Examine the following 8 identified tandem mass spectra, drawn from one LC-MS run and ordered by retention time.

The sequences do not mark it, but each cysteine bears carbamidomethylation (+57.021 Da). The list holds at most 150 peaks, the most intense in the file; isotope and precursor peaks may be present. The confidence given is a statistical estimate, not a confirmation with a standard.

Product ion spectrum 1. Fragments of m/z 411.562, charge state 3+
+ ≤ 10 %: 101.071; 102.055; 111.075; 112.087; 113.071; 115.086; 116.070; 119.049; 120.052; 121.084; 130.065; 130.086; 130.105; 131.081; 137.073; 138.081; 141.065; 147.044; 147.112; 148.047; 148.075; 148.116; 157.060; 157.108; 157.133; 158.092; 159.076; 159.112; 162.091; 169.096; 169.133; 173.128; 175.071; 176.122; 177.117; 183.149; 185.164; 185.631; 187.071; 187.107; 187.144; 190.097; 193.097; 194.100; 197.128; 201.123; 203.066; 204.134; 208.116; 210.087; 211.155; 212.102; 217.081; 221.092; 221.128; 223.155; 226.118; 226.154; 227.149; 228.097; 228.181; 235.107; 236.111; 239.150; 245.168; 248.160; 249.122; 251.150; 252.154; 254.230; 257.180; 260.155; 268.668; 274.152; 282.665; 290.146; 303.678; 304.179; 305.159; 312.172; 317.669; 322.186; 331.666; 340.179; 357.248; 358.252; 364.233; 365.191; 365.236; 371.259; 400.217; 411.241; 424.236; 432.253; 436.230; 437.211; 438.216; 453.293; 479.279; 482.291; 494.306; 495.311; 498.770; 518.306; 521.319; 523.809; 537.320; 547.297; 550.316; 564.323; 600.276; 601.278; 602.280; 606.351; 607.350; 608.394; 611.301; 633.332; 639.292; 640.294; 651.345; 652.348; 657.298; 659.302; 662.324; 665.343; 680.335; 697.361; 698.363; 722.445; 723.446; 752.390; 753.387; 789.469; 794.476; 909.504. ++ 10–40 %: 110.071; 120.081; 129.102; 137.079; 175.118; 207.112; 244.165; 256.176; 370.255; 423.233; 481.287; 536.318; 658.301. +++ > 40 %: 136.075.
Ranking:
#1 RVPQTDLTFR (confidence 0.99)
Intensity explained: 29%
Ions assigned: [(101.071, "imm. Q"), (112.087, "imm. R-NH3"), (120.081, "imm. F"), (121.084, "imm. F isotope"), (157.108, "y1-H2O+"), (158.092, "y1-NH3+"), (175.118, "y1+"), (176.122, "y1+ isotope"), (177.117, "b3++"), (228.181, "a2+"), (239.150, "b2-NH3+"), (256.176, "b2+"), (257.180, "b2+ isotope"), (282.665, "b5-H2O++"), (305.159, "y2-NH3+"), (322.186, "y2+"), (340.179, "b6-H2O++"), (423.233, "y3+"), (424.236, "y3+ isotope"), (453.293, "a4+"), (481.287, "b4+"), (482.291, "b4+ isotope"), (518.306, "y4-H2O+"), (536.318, "y4+"), (537.320, "y4+ isotope"), (564.323, "b5-H2O+"), (633.332, "y5-H2O+"), (651.345, "y5+"), (652.348, "y5+ isotope"), (680.335, "b6-NH3+"), (697.361, "b6+"), (698.363, "b6+ isotope"), (752.390, "y6+"), (753.387, "y6+ isotope")]

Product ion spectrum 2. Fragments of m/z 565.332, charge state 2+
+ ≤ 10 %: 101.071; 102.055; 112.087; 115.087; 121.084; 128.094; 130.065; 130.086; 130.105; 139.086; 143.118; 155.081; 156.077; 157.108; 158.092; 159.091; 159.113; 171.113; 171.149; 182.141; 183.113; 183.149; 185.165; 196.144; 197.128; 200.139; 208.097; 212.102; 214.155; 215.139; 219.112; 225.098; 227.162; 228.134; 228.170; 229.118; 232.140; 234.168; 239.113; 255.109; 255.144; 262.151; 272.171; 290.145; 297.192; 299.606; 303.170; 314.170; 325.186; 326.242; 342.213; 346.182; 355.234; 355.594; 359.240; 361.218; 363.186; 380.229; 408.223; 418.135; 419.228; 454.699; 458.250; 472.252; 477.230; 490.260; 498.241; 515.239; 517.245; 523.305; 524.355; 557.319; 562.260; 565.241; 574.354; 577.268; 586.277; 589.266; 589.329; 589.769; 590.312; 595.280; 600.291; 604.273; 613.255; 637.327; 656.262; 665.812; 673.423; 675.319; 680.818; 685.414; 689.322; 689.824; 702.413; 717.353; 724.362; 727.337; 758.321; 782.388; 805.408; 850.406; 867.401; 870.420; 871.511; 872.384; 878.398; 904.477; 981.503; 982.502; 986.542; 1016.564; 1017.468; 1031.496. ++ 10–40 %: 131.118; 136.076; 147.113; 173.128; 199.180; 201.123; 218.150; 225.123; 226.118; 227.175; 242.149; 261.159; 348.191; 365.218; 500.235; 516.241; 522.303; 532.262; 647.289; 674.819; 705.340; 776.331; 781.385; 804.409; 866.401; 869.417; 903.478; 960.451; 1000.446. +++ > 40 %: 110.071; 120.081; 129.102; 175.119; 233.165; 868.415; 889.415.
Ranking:
#1 IIVVDINSEK (confidence 0.90)
Intensity explained: 16%
Ions assigned: [(102.055, "imm. E"), (129.102, "y1-H2O+"), (130.086, "y1-NH3+"), (130.105, "y1-H2O+ isotope"), (147.113, "y1+"), (199.180, "a2+"), (227.175, "b2+"), (326.242, "b3+"), (363.186, "y3+"), (477.230, "y4+"), (590.312, "y5+"), (705.340, "y6+"), (804.409, "y7+"), (805.408, "y7+ isotope"), (903.478, "y8+"), (904.477, "y8+ isotope"), (1016.564, "y9+")]
Another precursor seems to contribute: FLSGSDYAIR/2 at m/z 564.79, with y1+ 175.119, b2+ 261.159, b3+ 348.191, y3+ 359.240, y4+ 522.303, y5+ 637.327, y6+ 724.362, y7+ 781.385, y8+ 868.415, y9+ 981.503

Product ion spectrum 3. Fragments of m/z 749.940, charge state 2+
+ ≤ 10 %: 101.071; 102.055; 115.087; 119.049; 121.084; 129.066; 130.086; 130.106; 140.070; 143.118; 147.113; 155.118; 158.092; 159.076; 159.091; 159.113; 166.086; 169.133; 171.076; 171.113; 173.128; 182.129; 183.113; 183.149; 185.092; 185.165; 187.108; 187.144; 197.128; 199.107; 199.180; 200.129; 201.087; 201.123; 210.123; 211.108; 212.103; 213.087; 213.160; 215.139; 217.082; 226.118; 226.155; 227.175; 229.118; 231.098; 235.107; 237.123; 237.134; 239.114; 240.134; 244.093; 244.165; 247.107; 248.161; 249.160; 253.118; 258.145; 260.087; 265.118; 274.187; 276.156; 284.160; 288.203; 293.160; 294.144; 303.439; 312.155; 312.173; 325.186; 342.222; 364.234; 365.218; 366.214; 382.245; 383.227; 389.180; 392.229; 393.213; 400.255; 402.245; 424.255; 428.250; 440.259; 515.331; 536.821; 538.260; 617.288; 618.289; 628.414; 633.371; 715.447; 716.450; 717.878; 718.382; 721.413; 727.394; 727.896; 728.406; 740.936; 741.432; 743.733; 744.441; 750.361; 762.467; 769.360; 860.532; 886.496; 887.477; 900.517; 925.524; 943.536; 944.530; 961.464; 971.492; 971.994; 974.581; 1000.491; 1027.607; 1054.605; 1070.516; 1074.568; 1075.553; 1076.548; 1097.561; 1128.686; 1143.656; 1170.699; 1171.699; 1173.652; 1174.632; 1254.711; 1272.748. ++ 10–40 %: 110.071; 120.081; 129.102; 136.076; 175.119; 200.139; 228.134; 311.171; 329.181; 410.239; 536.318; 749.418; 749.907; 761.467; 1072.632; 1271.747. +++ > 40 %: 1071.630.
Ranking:
#1 QVTVPNVPIRFTK (confidence 0.99)
Intensity explained: 55%
Ions assigned: [(101.071, "a1+"), (120.081, "imm. F"), (121.084, "imm. F isotope"), (129.102, "y1-H2O+"), (130.086, "y1-NH3+"), (130.106, "y1-H2O+ isotope"), (147.113, "y1+"), (169.133, "int(VP-CO)"), (173.128, "int(VT-CO)"), (183.113, "int(VT-H2O)"), (197.128, "int(VP)"), (200.139, "a2+"), (201.123, "int(VT)"), (210.123, "b2-H2O+"), (211.108, "b2-NH3+"), (212.103, "int(PN)"), (228.134, "b2+"), (248.161, "y2+"), (311.171, "b3-H2O+"), (312.155, "b3-NH3+"), (312.173, "b3-H2O+ isotope"), (329.181, "b3+"), (400.255, "a4+"), (410.239, "b4-H2O+"), (424.255, "int(NVPI)"), (428.250, "b4+"), (536.318, "y9++"), (536.821, "y9++ isotope"), (740.936, "parent-H2O++"), (741.432, "parent-H2O++ isotope"), (744.441, "y6-NH3+"), (761.467, "y6+"), (762.467, "y6+ isotope"), (860.532, "y7+"), (974.581, "y8+"), (1054.605, "y9-NH3+"), (1071.630, "y9+"), (1072.632, "y9+ isotope"), (1170.699, "y10+"), (1171.699, "y10+ isotope"), (1254.711, "y11-NH3+"), (1271.747, "y11+"), (1272.748, "y11+ isotope")]

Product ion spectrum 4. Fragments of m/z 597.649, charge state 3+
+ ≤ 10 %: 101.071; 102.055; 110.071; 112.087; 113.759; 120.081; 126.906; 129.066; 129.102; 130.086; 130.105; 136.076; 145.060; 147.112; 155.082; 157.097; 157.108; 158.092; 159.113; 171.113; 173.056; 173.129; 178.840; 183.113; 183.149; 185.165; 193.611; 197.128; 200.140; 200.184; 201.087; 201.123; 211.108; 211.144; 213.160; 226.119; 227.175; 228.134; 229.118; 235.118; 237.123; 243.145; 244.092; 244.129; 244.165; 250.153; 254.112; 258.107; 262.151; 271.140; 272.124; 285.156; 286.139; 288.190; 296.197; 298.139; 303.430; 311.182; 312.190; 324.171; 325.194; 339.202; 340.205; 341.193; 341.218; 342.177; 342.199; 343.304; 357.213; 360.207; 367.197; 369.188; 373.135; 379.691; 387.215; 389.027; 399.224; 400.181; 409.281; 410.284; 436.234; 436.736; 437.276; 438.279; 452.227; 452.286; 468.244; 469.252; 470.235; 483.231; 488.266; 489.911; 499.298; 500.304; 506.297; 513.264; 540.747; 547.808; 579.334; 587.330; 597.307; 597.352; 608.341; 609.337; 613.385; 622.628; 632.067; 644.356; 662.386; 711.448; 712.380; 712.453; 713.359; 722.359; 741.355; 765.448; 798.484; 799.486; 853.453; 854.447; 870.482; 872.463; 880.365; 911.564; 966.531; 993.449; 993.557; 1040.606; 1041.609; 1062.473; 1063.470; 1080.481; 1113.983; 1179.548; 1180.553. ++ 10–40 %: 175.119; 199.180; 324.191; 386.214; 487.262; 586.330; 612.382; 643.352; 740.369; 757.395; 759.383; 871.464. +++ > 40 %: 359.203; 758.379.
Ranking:
#1 DGAESYKELSVLLPNR (confidence 0.99)
Intensity explained: 15%
Ions assigned: [(102.055, "imm. E"), (112.087, "imm. R-NH3"), (136.076, "imm. Y"), (145.060, "a2+"), (157.108, "y1-H2O+"), (158.092, "y1-NH3+"), (173.056, "b2+"), (175.119, "y1+"), (193.611, "y3++"), (244.092, "b3+"), (250.153, "y4++"), (369.188, "y3-NH3+"), (373.135, "b4+"), (386.214, "y3+"), (387.215, "y3+ isotope"), (499.298, "y4+"), (500.304, "y4+ isotope"), (540.747, "b10++"), (612.382, "y5+"), (613.385, "y5+ isotope"), (711.448, "y6+"), (712.453, "y6+ isotope"), (798.484, "y7+"), (799.486, "y7+ isotope"), (880.365, "b8+"), (911.564, "y8+"), (993.449, "b9+"), (1040.606, "y9+"), (1041.609, "y9+ isotope"), (1062.473, "b10-H2O+"), (1063.470, "b10-H2O+ isotope"), (1080.481, "b10+"), (1179.548, "b11+"), (1180.553, "b11+ isotope")]

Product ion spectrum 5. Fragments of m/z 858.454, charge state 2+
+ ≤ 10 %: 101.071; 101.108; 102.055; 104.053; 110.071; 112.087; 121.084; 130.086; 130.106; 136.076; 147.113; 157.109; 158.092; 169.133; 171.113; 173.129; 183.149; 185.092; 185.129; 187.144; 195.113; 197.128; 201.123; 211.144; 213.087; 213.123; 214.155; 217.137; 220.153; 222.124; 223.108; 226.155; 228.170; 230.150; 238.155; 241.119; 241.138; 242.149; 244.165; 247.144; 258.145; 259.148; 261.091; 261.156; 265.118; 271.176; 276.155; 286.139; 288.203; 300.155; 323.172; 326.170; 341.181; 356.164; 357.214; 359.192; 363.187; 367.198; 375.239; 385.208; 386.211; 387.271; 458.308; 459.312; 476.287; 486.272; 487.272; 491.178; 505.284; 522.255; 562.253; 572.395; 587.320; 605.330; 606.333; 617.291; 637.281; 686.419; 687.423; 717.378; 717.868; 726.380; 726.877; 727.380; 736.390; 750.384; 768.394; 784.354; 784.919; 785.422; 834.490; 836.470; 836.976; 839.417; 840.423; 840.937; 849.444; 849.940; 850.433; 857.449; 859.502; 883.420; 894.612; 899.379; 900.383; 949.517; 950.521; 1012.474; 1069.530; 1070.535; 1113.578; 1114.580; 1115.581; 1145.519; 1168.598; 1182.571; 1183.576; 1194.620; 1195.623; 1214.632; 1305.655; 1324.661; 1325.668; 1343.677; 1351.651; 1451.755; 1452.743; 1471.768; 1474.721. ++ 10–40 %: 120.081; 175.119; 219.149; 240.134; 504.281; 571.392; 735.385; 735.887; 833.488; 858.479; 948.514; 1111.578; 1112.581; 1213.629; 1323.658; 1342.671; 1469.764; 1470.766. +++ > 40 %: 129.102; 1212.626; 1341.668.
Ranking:
#1 FVKETYDFDIAVLR (confidence 0.99)
Intensity explained: 76%
Ions assigned: [(101.108, "imm. K"), (102.055, "imm. E"), (112.087, "imm. R-NH3"), (120.081, "imm. F"), (121.084, "imm. F isotope"), (136.076, "imm. Y"), (157.109, "y1-H2O+"), (158.092, "y1-NH3+"), (171.113, "int(AV)"), (175.119, "y1+"), (185.129, "int(IA)"), (219.149, "a2+"), (220.153, "a2+ isotope"), (228.170, "int(VK)"), (230.150, "int(KE-CO)"), (240.134, "int(KE-H2O)"), (241.138, "int(KE-H2O) isotope"), (247.144, "b2+"), (258.145, "int(KE)"), (259.148, "int(KE) isotope"), (265.118, "int(TY)"), (271.176, "y2-NH3+"), (288.203, "y2+"), (300.155, "int(DIA)"), (341.181, "int(KET-H2O)"), (357.214, "int(VKE)"), (359.192, "int(KET)"), (375.239, "b3+"), (387.271, "y3+"), (458.308, "y4+"), (459.312, "y4+ isotope"), (476.287, "a4+"), (486.272, "b4-H2O+"), (487.272, "b4-H2O+ isotope"), (504.281, "b4+"), (505.284, "b4+ isotope"), (522.255, "int(KETY)"), (571.392, "y5+"), (572.395, "y5+ isotope"), (587.320, "b5-H2O+"), (605.330, "b5+"), (606.333, "b5+ isotope"), (686.419, "y6+"), (687.423, "y6+ isotope"), (726.380, "y12-H2O++"), (726.877, "y12-NH3++"), (727.380, "y12-NH3++ isotope"), (735.385, "y12++"), (735.887, "y12++ isotope"), (736.390, "y12++ 2nd isotope"), (750.384, "b6-H2O+"), (768.394, "b6+"), (784.919, "y13++"), (785.422, "y13++ isotope"), (833.488, "y7+"), (834.490, "y7+ isotope"), (849.444, "parent-H2O++"), (849.940, "parent-NH3++"), (883.420, "b7+"), (948.514, "y8+"), (949.517, "y8+ isotope"), (950.521, "y8+ 2nd isotope"), (1012.474, "b8-H2O+"), (1111.578, "y9+"), (1112.581, "y9+ isotope"), (1113.578, "y9+ 2nd isotope"), (1114.580, "y9+ 3rd isotope"), (1145.519, "b9+"), (1194.620, "y10-H2O+"), (1195.623, "y10-H2O+ isotope"), (1212.626, "y10+"), (1213.629, "y10+ isotope"), (1214.632, "y10+ 2nd isotope"), (1323.658, "y11-H2O+"), (1324.661, "y11-H2O+ isotope"), (1325.668, "y11-H2O+ 2nd isotope"), (1341.668, "y11+"), (1342.671, "y11+ isotope"), (1343.677, "y11+ 2nd isotope"), (1451.755, "y12-H2O+"), (1452.743, "y12-NH3+"), (1469.764, "y12+"), (1470.766, "y12+ isotope"), (1471.768, "y12+ 2nd isotope")]

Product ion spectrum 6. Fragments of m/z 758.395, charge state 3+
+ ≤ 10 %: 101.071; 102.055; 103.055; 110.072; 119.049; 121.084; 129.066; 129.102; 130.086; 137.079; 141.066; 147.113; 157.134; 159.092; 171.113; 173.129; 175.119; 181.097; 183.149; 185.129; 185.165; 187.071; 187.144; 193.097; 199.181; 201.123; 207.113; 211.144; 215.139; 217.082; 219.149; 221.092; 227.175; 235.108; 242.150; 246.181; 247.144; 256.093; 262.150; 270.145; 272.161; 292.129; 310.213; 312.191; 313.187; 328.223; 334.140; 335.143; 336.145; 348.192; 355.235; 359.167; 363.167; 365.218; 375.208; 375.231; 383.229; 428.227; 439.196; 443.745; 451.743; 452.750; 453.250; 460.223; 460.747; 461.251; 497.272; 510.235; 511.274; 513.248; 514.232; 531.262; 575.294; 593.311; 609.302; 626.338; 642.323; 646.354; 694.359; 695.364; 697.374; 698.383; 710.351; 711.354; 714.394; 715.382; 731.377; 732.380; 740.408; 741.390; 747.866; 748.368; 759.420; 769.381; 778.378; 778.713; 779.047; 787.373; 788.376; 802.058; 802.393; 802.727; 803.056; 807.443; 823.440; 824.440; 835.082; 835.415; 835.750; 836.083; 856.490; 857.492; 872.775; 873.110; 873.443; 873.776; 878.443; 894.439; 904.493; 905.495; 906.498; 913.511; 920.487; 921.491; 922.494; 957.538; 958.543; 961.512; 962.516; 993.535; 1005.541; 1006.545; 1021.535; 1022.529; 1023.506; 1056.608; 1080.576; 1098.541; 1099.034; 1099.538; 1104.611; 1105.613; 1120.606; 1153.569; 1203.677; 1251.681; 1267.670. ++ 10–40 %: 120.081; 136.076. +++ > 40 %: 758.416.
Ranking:
#1 ALQMSLAYQFVTPLTSM[+15.9949]TVR (confidence 0.99)
Intensity explained: 29%
Ions assigned: [(101.071, "imm. Q"), (120.081, "imm. F"), (121.084, "imm. F isotope"), (136.076, "imm. Y"), (137.079, "imm. Y isotope"), (157.134, "a2+"), (175.119, "y1+"), (185.129, "b2+"), (272.161, "int(SLA)"), (312.191, "int(TPL)"), (313.187, "b3+"), (348.192, "int(LAY)"), (363.167, "int(AYQ)"), (375.231, "y3+"), (439.196, "int(YQF)"), (451.743, "y8-H2O++"), (460.223, "int(LQMS)"), (460.747, "y8++"), (461.251, "y8++ isotope"), (510.235, "int(AYQF)"), (511.274, "y9++"), (513.248, "b5-H2O+"), (514.232, "b5-NH3+"), (531.262, "b5+"), (609.302, "y5+"), (626.338, "b6-H2O+"), (646.354, "y6-CH4SO+"), (697.374, "b7-H2O+"), (710.351, "y6+"), (711.354, "y6+ isotope"), (715.382, "b7+"), (823.440, "y7+"), (824.440, "y7+ isotope"), (856.490, "y8-CH4SO+"), (857.492, "y8-CH4SO+ isotope"), (878.443, "b8+"), (920.487, "y8+"), (921.491, "y8+ isotope"), (922.494, "y8+ 2nd isotope"), (957.538, "y9-CH4SO+"), (958.543, "y9-CH4SO+ isotope"), (1021.535, "y9+"), (1056.608, "y10-CH4SO+"), (1120.606, "y10+"), (1153.569, "b10+"), (1203.677, "y11-CH4SO+"), (1267.670, "y11+")]

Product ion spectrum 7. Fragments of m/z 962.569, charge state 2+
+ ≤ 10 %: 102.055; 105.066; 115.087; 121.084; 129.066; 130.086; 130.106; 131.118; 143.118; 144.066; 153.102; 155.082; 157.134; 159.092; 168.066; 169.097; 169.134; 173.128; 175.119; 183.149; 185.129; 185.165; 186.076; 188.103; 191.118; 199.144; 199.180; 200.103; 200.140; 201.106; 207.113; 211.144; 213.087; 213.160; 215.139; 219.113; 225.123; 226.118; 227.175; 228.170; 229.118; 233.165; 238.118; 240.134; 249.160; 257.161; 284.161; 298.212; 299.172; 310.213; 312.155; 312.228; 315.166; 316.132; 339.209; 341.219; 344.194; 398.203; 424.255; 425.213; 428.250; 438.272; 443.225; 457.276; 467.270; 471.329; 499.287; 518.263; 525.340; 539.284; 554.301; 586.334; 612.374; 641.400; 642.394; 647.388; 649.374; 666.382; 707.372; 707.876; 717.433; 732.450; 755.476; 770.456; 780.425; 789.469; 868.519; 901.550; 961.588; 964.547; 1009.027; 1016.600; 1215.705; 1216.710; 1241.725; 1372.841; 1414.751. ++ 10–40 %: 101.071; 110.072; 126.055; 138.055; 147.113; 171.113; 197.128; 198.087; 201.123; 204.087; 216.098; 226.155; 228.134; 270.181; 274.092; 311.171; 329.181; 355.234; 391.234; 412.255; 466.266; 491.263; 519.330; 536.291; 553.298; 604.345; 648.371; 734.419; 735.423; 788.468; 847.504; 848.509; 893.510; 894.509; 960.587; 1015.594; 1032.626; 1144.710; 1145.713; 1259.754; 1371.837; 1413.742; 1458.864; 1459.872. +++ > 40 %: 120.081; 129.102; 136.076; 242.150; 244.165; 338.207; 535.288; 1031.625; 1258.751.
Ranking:
#1 [-17.0265]-QILQSINIAILSQKFPK (confidence 0.99)
Intensity explained: 70%
Ions assigned: [(101.071, "imm. Q"), (120.081, "imm. F"), (121.084, "imm. F isotope"), (129.102, "y1-H2O+"), (130.086, "y1-NH3+"), (130.106, "y1-H2O+ isotope"), (147.113, "y1+"), (157.134, "int(IA-CO)"), (173.128, "int(SI-CO)"), (185.129, "int(IA)"), (188.103, "int(QS-CO)"), (197.128, "a2+"), (198.087, "int(QS-H2O)"), (199.180, "int(IL-CO)"), (200.140, "int(IN-CO)"), (201.123, "int(SI)"), (207.113, "b2-H2O+"), (216.098, "int(QS)"), (225.123, "b2+"), (226.155, "y2-H2O+"), (227.175, "int(IL)"), (228.134, "int(IN)"), (242.150, "int(LQ)"), (244.165, "y2+"), (257.161, "int(QK)"), (298.212, "int(IAI)"), (299.172, "int(NIA)"), (310.213, "a3+"), (311.171, "int(LQS-H2O)"), (315.166, "int(SIN)"), (329.181, "int(LQS)"), (338.207, "b3+"), (339.209, "b3+ isotope"), (341.219, "int(INI)"), (344.194, "int(SQK)"), (355.234, "int(ILQ)"), (391.234, "y3+"), (412.255, "int(INIA)"), (428.250, "int(SINI)"), (438.272, "a4+"), (443.225, "int(QSIN)"), (457.276, "int(LSQK)"), (466.266, "b4+"), (467.270, "b4+ isotope"), (491.263, "int(SQKF)"), (519.330, "y4+"), (535.288, "b5-H2O+"), (536.291, "b5-H2O+ isotope"), (553.298, "b5+"), (554.301, "b5+ isotope"), (647.388, "y5+"), (648.371, "b6-H2O+"), (649.374, "b6-H2O+ isotope"), (666.382, "b6+"), (734.419, "y6+"), (735.423, "y6+ isotope"), (780.425, "b7+"), (847.504, "y7+"), (848.509, "y7+ isotope"), (893.510, "b8+"), (894.509, "b8+ isotope"), (960.587, "y8+"), (961.588, "y8+ isotope"), (964.547, "b9+"), (1031.625, "y9+"), (1032.626, "y9+ isotope"), (1144.710, "y10+"), (1145.713, "y10+ isotope"), (1241.725, "y11-NH3+"), (1258.751, "y11+"), (1259.754, "y11+ isotope"), (1371.837, "y12+"), (1372.841, "y12+ isotope"), (1458.864, "y13+"), (1459.872, "y13+ isotope")]

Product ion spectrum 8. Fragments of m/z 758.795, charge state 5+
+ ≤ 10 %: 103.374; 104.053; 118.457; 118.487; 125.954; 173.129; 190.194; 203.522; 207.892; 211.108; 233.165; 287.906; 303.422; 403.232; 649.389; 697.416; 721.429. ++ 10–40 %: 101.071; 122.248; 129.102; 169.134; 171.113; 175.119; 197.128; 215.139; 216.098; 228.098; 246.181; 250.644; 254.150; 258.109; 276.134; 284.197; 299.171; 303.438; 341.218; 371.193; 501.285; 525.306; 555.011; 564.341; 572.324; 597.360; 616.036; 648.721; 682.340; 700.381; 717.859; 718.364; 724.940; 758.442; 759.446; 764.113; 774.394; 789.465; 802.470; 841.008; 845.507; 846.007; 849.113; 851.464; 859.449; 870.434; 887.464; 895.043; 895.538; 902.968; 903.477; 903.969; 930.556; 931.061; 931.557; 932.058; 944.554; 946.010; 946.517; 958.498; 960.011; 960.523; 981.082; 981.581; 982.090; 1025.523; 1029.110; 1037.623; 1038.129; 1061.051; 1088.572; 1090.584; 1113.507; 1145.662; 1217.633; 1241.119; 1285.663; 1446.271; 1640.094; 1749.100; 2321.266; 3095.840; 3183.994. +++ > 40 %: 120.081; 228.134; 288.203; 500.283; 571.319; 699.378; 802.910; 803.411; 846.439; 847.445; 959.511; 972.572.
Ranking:
#1 VGAADNVFLAPVGVSAAMAMLSLGLAGDTHQEVHTALR (confidence 0.90)
Intensity explained: 31%
Ions assigned: [(101.071, "imm. Q"), (104.053, "imm. M"), (120.081, "imm. F"), (129.102, "a2+"), (175.119, "y1+"), (228.134, "b3+"), (254.150, "int(PVG)"), (258.109, "int(AAD)"), (284.197, "int(LGL)"), (288.203, "y2+"), (299.171, "b4+"), (682.340, "y12++"), (717.859, "y13++"), (718.364, "y13++ isotope"), (774.394, "y14++"), (802.910, "y15++"), (803.411, "y15++ isotope"), (859.449, "y16++"), (870.434, "b9-NH3+"), (887.464, "b9+"), (902.968, "y17++"), (903.477, "y17++ isotope"), (958.498, "b10+"), (959.511, "y18++"), (960.011, "y18++ isotope"), (1090.584, "y9+")]
Another precursor seems to contribute: VQLPKLHLKYQLDLVATLSQLGLQELFQAPDLR/5 at m/z 758.44, with b3+ 341.218, y3+ 403.232, y4+ 500.283, y5+ 571.319, y6+ 699.378, y9+ 1088.572

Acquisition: Proteins were proteolysed with trypsin. Measurements were performed with Q Exactive HF-X as the instrument.